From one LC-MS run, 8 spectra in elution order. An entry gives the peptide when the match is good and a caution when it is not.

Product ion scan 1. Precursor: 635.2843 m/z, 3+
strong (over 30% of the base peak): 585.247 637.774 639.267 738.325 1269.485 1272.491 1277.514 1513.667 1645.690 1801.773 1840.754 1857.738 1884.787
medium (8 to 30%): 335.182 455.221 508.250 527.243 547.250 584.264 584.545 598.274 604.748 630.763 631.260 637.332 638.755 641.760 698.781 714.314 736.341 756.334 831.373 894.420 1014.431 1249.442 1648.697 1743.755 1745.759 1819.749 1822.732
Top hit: HPVSSPMT[Dehydrated]AEEGTAFHHS [outside chance]
Fragment assignments: 508.250 -> b(5); 527.243 -> y(4); 598.274 -> y(5); 736.341 -> b(7); 738.325 -> y(7)-H2O; 756.334 -> y(7); 831.373 -> b(16)²⁺; 1014.431 -> y(9)

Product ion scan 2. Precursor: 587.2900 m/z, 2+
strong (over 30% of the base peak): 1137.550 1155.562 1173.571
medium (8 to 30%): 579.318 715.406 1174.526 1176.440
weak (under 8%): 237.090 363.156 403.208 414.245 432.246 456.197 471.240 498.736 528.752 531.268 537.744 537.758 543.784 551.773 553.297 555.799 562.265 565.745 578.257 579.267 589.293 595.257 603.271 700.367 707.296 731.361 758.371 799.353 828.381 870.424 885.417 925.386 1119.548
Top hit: VLDDKFGVEK + an aluminium ion in place of three protons (+23.958 Da) (site open) [uncertain]
Fragment assignments: 363.156 -> b(6)-NH3²⁺; 432.246 -> y(4); 528.752 -> y(9)-H2O²⁺; 537.758 -> y(9)²⁺; 579.318 -> y(5); 595.257 -> b(5); 799.353 -> b(7); 828.381 -> y(7)-H2O; 1173.571 -> precursor

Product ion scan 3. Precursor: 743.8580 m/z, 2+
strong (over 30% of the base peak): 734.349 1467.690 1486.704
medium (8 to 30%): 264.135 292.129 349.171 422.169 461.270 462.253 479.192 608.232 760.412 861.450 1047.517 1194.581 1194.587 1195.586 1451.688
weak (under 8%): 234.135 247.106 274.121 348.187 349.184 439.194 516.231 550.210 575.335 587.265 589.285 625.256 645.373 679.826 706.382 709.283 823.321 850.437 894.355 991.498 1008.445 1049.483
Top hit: QYFGETDAIIN[Deamidated]SK [favoured] / QYFGETDAIINSK at M+1 [outside chance]
A deamidated peptide is hard to tell from a heavier isotope of the unmodified one.
Fragment assignments for the leading candidate: 264.135 -> a(2); 274.121 -> b(2)-H2O; 292.129 -> b(2); 349.171 -> y(3); 422.169 -> b(3)-NH3; 439.194 -> b(3); 462.253 -> y(4); 479.192 -> b(4)-NH3; 575.335 -> y(5); 589.285 -> y(11)-H2O²⁺; 608.232 -> b(5)-NH3; 625.256 -> b(5); 679.826 -> y(12)²⁺; 709.283 -> b(6)-NH3; 823.321 -> b(7)-H2O; 894.355 -> b(8)-H2O; 991.498 -> y(9); 1008.445 -> b(9)-NH3; 1195.586 -> y(11); 1486.704 -> precursor

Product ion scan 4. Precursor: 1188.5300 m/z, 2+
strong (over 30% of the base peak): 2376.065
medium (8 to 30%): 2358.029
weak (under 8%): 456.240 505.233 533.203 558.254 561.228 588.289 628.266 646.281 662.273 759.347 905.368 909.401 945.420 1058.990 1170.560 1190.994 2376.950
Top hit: MQIDASPANYDPNSIGNNW[Oxidation]PR [outside chance]
Fragment assignments: 588.289 -> y(4); 628.266 -> b(6)-H2O; 646.281 -> b(6); 759.347 -> y(6); 909.401 -> y(16)²⁺; 1058.990 -> y(19)²⁺; 1170.560 -> y(10); 2376.065 -> precursor

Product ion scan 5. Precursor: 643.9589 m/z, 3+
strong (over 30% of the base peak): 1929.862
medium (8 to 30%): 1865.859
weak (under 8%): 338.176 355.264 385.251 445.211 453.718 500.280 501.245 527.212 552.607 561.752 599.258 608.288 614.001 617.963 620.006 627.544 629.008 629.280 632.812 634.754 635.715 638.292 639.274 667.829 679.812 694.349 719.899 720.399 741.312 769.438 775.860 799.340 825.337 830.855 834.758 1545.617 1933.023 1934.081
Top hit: unidentified

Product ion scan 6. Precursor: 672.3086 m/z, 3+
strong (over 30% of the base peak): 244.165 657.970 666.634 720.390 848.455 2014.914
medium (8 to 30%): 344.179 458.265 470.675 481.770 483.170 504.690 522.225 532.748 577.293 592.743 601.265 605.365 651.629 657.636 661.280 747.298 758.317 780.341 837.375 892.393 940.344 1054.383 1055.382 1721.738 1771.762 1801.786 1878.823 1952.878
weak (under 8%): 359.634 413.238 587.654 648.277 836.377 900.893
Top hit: TLELDDNDNLQDTFIPK, carrying an aluminium ion in place of three protons (+23.958 Da) at an undetermined site [probable]
Fragment assignments: 244.165 -> y(2); 344.179 -> b(3); 605.365 -> y(5); 666.634 -> precursor-NH3³⁺; 720.390 -> y(6); 836.377 -> y(14)²⁺; 848.455 -> y(7); 892.393 -> y(15)-NH3²⁺; 900.893 -> y(15)²⁺; 940.344 -> b(8); 1054.383 -> b(9); 1055.382 -> b(9) isotope; 1771.762 -> b(15); 2014.914 -> precursor

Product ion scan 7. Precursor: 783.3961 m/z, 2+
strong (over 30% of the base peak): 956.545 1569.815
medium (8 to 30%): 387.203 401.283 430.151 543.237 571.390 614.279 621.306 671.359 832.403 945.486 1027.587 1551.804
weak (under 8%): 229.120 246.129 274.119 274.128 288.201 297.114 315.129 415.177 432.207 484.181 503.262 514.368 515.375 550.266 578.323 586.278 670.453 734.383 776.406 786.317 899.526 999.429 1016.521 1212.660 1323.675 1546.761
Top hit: C[Carbamidomethyl]LLYALN[Deamidated]GGVDELK [favoured]
Fragment assignments: 246.129 -> a(2); 274.119 -> b(2); 387.203 -> b(3); 550.266 -> b(4); 621.306 -> b(5); 734.383 -> b(6); 832.403 -> y(8); 945.486 -> y(9); 1016.521 -> y(10)

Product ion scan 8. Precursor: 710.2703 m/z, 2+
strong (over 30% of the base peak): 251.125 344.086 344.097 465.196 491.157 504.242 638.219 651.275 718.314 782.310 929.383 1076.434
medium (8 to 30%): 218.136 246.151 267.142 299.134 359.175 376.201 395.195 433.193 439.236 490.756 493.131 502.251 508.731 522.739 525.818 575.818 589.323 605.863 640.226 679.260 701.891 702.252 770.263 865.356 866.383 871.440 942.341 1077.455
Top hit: C[Pyro-carbamidomethyl]AEFFMM[Oxidation]EEAR [favoured]
Fragment assignments: 246.151 -> y(2); 344.086 -> b(3); 433.193 -> y(7)-CH4SO²⁺; 465.196 -> y(7)²⁺; 491.157 -> b(4); 504.242 -> y(4); 638.219 -> b(5); 651.275 -> y(5); 718.314 -> y(6)-CH4SO; 782.310 -> y(6); 929.383 -> y(7); 1076.434 -> y(8)

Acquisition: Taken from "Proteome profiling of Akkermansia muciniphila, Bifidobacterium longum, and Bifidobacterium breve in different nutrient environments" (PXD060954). This sample is of Akkermansia muciniphila ATCC BAA-835 origin. The protease used was trypsin. Recorded on timsTOF Pro.